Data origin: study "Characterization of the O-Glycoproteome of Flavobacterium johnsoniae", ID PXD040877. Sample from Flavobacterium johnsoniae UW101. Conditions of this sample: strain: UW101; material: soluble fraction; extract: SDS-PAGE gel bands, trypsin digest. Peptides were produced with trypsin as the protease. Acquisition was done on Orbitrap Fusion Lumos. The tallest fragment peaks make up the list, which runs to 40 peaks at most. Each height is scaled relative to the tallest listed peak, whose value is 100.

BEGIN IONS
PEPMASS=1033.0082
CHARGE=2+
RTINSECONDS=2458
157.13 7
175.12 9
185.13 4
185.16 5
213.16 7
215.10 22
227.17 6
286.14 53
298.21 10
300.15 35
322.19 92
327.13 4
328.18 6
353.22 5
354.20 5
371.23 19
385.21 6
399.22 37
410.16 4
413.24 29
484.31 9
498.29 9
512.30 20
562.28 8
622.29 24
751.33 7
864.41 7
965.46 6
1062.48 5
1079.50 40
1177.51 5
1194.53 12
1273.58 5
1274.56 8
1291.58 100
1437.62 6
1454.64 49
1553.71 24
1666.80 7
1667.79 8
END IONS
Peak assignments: 175.12 y1, 322.19 y2, 622.29 y6, 751.33 y7, 864.41 y8, 965.46 y9, 1079.50 y10, 1194.53 y11, 1291.58 y12, 1454.64 y13, 1553.71 y14, 1666.80 y15, 215.10 b2, 286.14 b3, 399.22 b4, 512.30 b5, 1062.48 y10-NH3, 1177.51 y11-NH3, 1273.58 y12-H2O, 1274.56 y12-NH3, 1437.62 y13-NH3, 371.23 a4, 484.31 a5, 157.13 internal-AI-CO, 185.13 internal-AI, 185.16 internal-LV-CO, 213.16 internal-LV, 227.17 internal-IL, 298.21 internal-AIL, 300.15 internal-DAI, 327.13 internal-PDN, 413.24 internal-DAIL, 1667.79 y15 M+1
Plausible peptides: {"VDAILVYPDNTLEGGADFR": "99%"}
Precursor error: -7.0 ppm | Intensity explained: 94% | Protein match: Glutathione hydrolase proenzyme (Fjoh_4506, A5FBB1) | Species: Flavobacterium johnsoniae | Observed mass: 2064.002 Da